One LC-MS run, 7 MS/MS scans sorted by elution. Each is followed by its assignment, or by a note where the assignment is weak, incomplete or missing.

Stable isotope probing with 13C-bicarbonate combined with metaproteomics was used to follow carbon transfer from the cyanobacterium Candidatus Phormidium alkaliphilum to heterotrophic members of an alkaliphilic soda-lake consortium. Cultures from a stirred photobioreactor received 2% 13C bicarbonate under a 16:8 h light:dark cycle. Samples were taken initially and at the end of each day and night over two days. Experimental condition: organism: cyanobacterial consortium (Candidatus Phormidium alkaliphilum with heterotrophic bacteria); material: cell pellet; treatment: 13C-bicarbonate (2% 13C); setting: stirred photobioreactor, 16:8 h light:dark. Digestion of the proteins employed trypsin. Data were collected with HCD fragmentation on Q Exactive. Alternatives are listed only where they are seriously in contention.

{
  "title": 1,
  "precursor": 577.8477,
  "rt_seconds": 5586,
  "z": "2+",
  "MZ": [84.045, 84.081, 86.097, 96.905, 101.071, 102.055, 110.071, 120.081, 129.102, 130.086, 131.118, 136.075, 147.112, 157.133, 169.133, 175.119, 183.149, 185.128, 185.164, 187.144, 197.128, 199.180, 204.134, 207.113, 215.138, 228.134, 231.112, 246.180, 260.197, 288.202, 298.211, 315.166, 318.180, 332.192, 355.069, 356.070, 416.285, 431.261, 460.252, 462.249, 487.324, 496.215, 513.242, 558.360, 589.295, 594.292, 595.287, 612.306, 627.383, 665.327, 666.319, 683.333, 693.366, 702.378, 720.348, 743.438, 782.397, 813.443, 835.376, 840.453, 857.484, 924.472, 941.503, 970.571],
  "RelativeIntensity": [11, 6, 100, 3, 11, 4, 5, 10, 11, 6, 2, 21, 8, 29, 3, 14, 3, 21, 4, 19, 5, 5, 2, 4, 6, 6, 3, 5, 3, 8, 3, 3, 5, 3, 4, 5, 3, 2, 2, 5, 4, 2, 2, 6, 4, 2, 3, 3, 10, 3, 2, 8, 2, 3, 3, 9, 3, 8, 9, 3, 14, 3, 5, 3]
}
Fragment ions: 147.112: y1 +K; 246.180: y2 +V; 416.285: y4 +AV; 487.324: y5 +A; 558.360: y6 +A; 743.438: y8 +GQ; 857.484: y9 +N; 970.571: y10 +I; 185.128: b2 +AL; 298.211: b3 +I; 129.102: y1-18; 130.086: y1-17; 840.453: y9-17; 157.133: a2; 228.134: internal-IN; 84.045: imm(Q-17); 84.081: imm(K-17); 86.097: imm(L/I); 101.071: imm(Q)
Match: ALINGQAAAVVK, confident, 99%
Mods: none
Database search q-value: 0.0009
Residues the ladder does not order: A1-L2, G5-Q6, A9-V10

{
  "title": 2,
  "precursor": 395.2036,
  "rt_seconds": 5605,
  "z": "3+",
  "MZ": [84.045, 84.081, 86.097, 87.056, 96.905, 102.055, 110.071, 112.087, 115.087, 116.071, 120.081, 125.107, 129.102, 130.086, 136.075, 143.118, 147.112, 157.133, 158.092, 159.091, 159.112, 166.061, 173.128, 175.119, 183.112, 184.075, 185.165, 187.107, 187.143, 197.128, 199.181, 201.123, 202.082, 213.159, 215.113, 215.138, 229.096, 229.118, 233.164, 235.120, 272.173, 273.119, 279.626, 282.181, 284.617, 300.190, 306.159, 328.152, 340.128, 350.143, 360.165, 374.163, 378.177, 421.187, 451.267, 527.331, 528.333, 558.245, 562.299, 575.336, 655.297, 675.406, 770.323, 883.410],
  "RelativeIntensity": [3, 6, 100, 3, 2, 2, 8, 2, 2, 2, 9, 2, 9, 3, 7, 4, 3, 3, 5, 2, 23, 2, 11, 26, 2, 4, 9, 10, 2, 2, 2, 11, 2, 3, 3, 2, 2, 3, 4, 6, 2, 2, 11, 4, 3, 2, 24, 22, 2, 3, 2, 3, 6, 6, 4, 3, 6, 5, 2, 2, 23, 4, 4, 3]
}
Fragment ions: 175.119: y1 +R; 306.159: y2 +M; 421.187: y3 +D; 558.245: y4 +H; 279.626: y4(2+); 655.297: y5 +P; 328.152: y5(2+); 770.323: y6 +D; 883.410: y7 +L; 201.123: b2 +LS; 300.190: b3 +V; 158.092: y1-17; 183.112: b2-18; 282.181: b3-18; 173.128: a2; 159.112: internal-SV-28; 185.165: internal-VL-28; 187.107: internal-SV; 213.159: internal-VL; 229.118: internal-LD; 235.120: internal-PH; 350.143: internal-DPH; 86.097: imm(L/I); 110.071: imm(H); 112.087: imm(R-17)
Match: LSVLDPHDMR selected as M+1, confident, 99%
Mods: none
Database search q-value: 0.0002
Residues the ladder does not order: L1-S2

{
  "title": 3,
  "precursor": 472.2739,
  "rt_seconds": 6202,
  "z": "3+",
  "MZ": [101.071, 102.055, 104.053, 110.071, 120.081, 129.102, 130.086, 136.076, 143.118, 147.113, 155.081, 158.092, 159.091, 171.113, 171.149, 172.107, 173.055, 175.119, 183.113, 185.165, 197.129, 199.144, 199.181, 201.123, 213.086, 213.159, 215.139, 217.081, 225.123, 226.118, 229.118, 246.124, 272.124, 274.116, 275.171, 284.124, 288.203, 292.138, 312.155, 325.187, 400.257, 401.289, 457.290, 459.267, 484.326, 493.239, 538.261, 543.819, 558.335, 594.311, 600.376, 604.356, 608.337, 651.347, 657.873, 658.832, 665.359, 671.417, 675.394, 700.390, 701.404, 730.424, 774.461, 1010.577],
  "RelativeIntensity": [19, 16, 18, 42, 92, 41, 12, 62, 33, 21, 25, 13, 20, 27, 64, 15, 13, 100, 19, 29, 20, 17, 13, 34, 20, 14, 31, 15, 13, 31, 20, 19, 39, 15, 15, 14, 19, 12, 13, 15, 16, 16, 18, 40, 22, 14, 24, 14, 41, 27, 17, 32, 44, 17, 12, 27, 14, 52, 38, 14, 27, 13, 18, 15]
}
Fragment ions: 175.119: y1 +R; 543.819: y9(2+); 608.337: y10(2+) +E; 657.873: y11(2+) +V; 199.144: b2 +VV; 158.092: y1-17; 171.149: a2; 102.055: imm(E)
Match: VVEILSAEEIRR selected as M+1, likely, 70% / LPGHPELGLTPGVK, unlikely, 10%

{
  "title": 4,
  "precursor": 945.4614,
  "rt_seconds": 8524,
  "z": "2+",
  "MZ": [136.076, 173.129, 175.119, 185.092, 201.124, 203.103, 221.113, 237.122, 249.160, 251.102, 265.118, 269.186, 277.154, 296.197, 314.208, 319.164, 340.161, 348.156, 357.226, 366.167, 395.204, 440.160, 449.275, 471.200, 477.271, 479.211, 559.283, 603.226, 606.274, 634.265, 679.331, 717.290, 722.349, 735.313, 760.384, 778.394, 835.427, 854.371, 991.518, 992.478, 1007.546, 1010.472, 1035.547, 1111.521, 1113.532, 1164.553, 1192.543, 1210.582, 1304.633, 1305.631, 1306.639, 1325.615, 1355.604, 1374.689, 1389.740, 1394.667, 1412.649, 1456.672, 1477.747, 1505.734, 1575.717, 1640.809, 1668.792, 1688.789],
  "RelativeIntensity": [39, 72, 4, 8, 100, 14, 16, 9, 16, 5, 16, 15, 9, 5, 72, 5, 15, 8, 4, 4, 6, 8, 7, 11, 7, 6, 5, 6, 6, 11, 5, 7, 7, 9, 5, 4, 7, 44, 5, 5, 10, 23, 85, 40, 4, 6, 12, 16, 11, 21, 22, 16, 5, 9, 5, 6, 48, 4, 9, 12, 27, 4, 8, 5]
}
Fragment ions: no assignments
Match: no reliable match

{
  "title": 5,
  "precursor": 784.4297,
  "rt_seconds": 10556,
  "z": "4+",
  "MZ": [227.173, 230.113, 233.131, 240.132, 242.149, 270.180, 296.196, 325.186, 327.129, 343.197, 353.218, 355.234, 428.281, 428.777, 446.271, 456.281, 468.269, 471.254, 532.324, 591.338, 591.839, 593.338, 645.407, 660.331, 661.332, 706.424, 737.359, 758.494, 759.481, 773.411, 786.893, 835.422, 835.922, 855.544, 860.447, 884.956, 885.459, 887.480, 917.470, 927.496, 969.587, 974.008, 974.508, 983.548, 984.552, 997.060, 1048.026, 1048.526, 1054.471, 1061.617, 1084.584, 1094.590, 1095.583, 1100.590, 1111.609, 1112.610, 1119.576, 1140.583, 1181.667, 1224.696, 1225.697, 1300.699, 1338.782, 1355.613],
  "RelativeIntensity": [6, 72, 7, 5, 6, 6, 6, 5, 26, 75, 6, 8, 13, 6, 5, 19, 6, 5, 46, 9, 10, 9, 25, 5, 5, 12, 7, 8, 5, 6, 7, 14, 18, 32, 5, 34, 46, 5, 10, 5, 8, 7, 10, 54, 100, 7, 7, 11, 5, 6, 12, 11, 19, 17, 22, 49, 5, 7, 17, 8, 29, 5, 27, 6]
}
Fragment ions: 532.324: y4; 645.407: y5 +I; 758.494: y6 +I; 855.544: y7 +P; 969.587: y8 +N; 1181.667: y10 +PD; 591.338: y10(2+); 591.839: y10(2+) iso1
Match: IAPPTSGEKVTFKDGEPVVPDNPIIPFIR selected as M+1, probable, 90%
Mods: none
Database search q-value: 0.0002
Residues the ladder does not order: I1-V19, P20-D21, P26-R29

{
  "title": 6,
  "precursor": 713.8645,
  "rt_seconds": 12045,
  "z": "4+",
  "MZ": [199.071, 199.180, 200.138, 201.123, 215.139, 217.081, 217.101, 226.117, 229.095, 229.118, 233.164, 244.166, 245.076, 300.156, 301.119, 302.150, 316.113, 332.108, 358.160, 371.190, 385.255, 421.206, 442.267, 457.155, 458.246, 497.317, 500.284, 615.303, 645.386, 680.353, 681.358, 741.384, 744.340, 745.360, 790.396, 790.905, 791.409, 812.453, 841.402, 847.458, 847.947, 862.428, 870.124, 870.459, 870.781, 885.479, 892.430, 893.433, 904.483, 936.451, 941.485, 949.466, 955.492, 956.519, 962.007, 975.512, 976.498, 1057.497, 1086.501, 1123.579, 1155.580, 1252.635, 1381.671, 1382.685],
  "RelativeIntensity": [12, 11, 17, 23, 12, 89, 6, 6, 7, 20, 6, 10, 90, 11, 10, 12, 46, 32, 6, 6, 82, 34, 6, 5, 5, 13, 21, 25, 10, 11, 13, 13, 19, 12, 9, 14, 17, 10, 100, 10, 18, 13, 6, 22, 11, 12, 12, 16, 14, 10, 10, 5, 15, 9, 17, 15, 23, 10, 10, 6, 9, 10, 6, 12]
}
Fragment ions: 385.255: y3 +PLR; 500.284: y4 +D; 615.303: y5 +D; 841.402: y7 +PE; 421.206: y7(2+); 791.409: y13(2+); 976.498: y17(2+); 245.076: b2 +DE; 316.113: b3 +A; 1086.501: b10; 949.466: b17(2+); 217.081: a2; 201.123: internal-LD-28; 229.118: internal-LD; 300.156: internal-ALD; 358.160: internal-LDE; 371.190: internal-IEQ; 442.267: internal-IAEK; 457.155: internal-PEDD
Match: DEALDEVKGEIAEKIEQLPEDDPLR selected as M+1, probable, 90%
Mods: none
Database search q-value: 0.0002
Residues the ladder does not order: D1-E2, L4-K8, G9-E10, I11-A12, E13-Q17, P19-E20, P23-R25

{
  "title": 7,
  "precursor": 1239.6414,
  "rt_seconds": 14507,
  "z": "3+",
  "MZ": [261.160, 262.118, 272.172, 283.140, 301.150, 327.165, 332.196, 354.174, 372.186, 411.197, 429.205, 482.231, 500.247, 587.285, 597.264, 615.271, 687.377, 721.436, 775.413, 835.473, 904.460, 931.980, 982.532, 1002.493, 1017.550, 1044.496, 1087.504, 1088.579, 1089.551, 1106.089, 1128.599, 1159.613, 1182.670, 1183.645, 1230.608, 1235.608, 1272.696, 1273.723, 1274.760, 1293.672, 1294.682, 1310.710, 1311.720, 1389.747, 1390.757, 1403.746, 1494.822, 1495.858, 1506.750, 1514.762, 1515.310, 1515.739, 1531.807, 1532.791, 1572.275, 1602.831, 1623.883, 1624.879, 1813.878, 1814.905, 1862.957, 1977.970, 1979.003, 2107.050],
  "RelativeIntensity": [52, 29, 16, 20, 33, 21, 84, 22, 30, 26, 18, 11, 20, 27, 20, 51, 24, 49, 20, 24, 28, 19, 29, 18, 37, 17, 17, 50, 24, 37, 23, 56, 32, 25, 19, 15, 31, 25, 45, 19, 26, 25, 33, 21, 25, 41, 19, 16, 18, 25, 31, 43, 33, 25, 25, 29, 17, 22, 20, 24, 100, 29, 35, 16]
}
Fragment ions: 721.436: y6; 835.473: y7 +N; 982.532: y8 +F; 1182.670: y10 +SL; 1310.710: y11 +Q; 1494.822: y13 +AI; 1623.883: y14 +E; 1514.762: y26(2+); 261.160: b2 +LF; 332.196: b3 +A; 687.377: b6 +IQN; 1293.672: y11-17; 327.165: internal-PTQ; 1294.682: y11-17 iso1; 1311.720: y11 iso1; 1624.879: y14 iso1
Match: LFAIQNPTQDLQFTDMEVEAIQSLFNPHQVLK selected as M+2, probable, 85%
Mods: none
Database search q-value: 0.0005
Residues the ladder does not order: L1-F2, I4-N6, P7-V18, A20-I21, S23-L24, P27-K32